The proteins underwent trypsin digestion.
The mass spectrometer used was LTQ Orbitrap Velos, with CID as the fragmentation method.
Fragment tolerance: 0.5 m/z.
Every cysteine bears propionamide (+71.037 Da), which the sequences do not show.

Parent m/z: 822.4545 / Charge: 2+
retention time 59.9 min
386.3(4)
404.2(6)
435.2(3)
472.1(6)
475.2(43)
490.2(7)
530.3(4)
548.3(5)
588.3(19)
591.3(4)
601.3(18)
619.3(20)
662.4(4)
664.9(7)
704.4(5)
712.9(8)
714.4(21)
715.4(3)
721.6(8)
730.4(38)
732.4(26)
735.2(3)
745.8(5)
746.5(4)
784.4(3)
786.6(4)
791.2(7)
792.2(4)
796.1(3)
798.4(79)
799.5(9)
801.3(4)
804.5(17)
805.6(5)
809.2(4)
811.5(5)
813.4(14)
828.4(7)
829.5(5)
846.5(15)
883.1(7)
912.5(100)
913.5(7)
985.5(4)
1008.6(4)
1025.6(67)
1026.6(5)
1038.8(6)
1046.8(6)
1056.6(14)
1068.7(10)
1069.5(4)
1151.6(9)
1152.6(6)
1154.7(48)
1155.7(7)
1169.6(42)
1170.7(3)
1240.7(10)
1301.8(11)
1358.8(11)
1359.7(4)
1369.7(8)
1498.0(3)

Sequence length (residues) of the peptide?
15 residues.

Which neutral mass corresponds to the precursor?
1642.894 Da, which is the difference m/z − 1.00728 multiplied by 2.

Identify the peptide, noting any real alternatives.
ALTGFEINPIIAEQK
Match confidence: very strong, 99%

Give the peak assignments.
386.3 is y3-H2O; 404.2 is y3; 475.2 is y4; 490.2 is b5; 588.3 is y5; 591.3 is a6; 601.3 is b6-H2O; 619.3 is b6; 704.4 is a7; 714.4 is b7-H2O; 721.6 is y13-H2O^2; 730.4 is y13^2; 732.4 is b7; 798.4 is y7; 799.5 is y7 isotope; 813.4 is prec-H2O^2; 828.4 is b8-H2O; 846.5 is b8; 912.5 is y8; 913.5 is y8 isotope; 1008.6 is y9-NH3; 1025.6 is y9; 1026.6 is y9 isotope; 1056.6 is b10; 1151.6 is b11-H2O; 1154.7 is y10; 1155.7 is y10 isotope; 1169.6 is b11; 1170.7 is b11 isotope; 1240.7 is b12; 1301.8 is y11; 1358.8 is y12; 1359.7 is y12 isotope; 1369.7 is b13

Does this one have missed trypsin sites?
None were missed.

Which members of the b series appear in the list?
b5, b6, b7, b8, b10, b11, b12 and b13.

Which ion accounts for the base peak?
You are looking at y8 at m/z 912.5, which corresponds to the last 8 residues (NPIIAEQK), charge 1+.

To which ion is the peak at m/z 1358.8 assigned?
The ion observed at m/z 1358.8 is y12. It represents the last 12 residues (GFEINPIIAEQK), charge 1+.